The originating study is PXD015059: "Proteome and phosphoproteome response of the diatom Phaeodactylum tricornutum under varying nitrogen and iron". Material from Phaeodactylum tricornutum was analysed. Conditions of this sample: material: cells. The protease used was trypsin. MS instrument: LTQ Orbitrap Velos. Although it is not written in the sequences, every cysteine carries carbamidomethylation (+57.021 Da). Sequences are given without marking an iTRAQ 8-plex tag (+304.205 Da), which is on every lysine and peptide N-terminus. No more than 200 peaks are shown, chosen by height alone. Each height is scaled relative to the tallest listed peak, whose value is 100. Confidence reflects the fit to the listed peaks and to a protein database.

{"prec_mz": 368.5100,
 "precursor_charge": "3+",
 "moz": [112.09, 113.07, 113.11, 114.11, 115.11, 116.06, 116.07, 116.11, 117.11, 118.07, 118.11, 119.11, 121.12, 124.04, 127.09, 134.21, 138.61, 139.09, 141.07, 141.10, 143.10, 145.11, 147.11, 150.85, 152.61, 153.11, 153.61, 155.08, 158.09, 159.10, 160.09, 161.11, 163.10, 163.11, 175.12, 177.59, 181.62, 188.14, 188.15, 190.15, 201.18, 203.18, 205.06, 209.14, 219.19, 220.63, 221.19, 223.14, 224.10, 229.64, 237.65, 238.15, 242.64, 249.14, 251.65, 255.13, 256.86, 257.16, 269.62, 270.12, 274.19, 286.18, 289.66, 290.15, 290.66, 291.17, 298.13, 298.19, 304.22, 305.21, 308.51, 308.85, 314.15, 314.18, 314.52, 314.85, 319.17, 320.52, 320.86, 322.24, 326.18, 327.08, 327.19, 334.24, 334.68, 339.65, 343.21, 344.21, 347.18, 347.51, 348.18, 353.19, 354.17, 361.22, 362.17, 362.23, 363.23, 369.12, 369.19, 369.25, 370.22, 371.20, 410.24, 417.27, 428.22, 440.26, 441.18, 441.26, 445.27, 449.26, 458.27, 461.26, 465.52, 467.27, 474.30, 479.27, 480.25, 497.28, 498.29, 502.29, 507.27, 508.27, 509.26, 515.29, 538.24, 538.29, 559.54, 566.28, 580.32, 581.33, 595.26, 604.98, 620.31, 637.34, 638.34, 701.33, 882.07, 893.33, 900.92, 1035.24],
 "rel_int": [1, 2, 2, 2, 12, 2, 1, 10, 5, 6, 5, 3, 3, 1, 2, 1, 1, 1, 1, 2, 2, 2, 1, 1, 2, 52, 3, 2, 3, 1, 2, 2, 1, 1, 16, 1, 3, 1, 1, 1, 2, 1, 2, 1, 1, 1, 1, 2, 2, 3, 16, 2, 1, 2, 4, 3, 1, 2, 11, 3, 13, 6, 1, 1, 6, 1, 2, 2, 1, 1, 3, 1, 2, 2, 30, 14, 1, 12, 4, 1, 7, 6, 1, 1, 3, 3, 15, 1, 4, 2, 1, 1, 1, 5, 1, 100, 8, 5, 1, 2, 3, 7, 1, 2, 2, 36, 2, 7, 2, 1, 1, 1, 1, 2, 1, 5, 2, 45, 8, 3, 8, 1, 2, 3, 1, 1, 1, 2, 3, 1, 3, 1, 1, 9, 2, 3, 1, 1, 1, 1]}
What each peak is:
175.12 → y1
274.19 → y2
441.18 → y3
538.24 → y4
269.62 → y4²⁺
595.26 → y5
298.13 → y5²⁺
362.23 → b1
509.26 → b2
158.09 → y1-NH3
257.16 → y2-NH3
343.21 → y3-H3PO4
440.26 → y4-H3PO4
220.63 → y4-H3PO4²⁺
497.28 → y5-H3PO4
249.14 → y5-H3PO4²⁺
445.27 → b2-CH4SO
502.29 → b3-CH4SO
334.24 → a1
538.29 → a3
347.18 → parent-CH4SO³⁺
127.09 → int. GP-CO
155.08 → int. GP
205.06 → int. M(ox)G
112.09 → imm(R-NH3)
305.21 → whole tag
113.11 → reporter
114.11 → reporter
115.11 → reporter
116.11 → reporter
117.11 → reporter
118.11 → reporter
119.11 → reporter
121.12 → reporter
270.12 → y4²⁺ isotope
344.21 → y3-H3PO4 isotope
347.51 → parent-CH4SO³⁺ isotope
363.23 → b1 isotope
441.26 → y4-H3PO4 isotope
498.29 → y5-H3PO4 isotope
Proposed peptide: GM(ox)GPS(ph)VR [99%]
Theoretical neutral mass: 1102.5149 Da
Error: -6.1 ppm
Bond coverage: 6 of 6
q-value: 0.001
Measured neutral mass: 1102.508 Da